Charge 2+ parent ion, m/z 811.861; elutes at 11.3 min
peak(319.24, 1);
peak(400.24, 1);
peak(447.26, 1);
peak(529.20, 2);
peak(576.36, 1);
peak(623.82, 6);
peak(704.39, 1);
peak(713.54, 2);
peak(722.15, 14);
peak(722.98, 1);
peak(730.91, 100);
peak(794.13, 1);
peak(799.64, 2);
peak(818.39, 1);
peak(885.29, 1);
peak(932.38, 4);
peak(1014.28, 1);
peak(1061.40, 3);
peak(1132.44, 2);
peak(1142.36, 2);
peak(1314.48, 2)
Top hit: M[+15.9949]MLHGGGSQFNSANR, probability 40% or MM[+15.9949]LHGGGSQFNSANR, probability 20% or other, probability 40%
Too few site-determining ions to place the modification firmly.
Labelled peaks (top candidate):
peak(319.24, 1) <none>;
peak(400.24, 1) <none>;
peak(447.26, 1) <y4>;
peak(529.20, 2) <none>;
peak(576.36, 1) <none>;
peak(623.82, 6) <none>;
peak(704.39, 1) <none>;
peak(713.54, 2) <none>;
peak(722.15, 14) <none>;
peak(722.98, 1) <none>;
peak(730.91, 100) <none>;
peak(794.13, 1) <none>;
peak(799.64, 2) <none>;
peak(818.39, 1) <none>;
peak(885.29, 1) <none>;
peak(932.38, 4) <none>;
peak(1014.28, 1) <none>;
peak(1061.40, 3) <none>;
peak(1132.44, 2) <none>;
peak(1142.36, 2) <none>;
peak(1314.48, 2) <none>

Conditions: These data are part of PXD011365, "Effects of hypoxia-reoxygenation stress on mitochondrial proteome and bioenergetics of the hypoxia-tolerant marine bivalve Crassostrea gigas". Sampled organism(s): Magallana gigas. The sample: material: gill mitochondria; extract: phosphoprotein-enriched mitochondrial proteins. For digestion, trypsin was used. Frag. method: CID. Fragment tolerance: 0.5 m/z.